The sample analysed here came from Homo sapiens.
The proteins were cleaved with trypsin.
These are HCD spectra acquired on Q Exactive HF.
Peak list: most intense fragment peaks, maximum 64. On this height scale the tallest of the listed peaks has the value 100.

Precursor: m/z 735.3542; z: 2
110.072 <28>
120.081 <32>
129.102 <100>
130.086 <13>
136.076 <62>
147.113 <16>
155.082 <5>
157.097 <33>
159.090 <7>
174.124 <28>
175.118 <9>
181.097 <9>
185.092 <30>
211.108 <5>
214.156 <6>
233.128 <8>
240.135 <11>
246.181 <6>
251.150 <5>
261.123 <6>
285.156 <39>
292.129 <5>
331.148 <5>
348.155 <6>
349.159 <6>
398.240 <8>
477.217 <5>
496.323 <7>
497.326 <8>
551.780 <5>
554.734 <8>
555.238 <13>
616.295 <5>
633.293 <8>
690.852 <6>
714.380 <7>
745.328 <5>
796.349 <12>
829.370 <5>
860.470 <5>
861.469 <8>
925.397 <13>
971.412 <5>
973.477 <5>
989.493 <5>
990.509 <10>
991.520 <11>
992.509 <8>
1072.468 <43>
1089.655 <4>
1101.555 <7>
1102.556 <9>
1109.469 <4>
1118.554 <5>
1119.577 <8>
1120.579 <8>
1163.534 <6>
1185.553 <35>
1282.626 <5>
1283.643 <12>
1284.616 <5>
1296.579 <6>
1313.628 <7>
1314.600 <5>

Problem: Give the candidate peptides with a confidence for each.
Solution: [Carbamidomethyl]-VQIFEYNENTR, fairly high

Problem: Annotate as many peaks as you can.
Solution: 120.081 (imm(F)), 129.102 (a1), 136.076 (imm(Y)), 157.097 (b1), 175.118 (y1), 285.156 (b2), 398.240 (b3), 633.293 (y5), 796.349 (y6), 925.397 (y7), 1072.468 (y8), 1185.553 (y9), 1296.579 (y10-NH3), 1313.628 (y10)

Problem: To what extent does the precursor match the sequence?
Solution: The mass error is -0.6 ppm, as the calculated m/z is 735.3546.

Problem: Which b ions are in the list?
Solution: b1, b2 and b3.

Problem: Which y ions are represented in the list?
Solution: y1, y5, y6, y7, y8, y9 and y10.

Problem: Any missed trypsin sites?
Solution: It has none.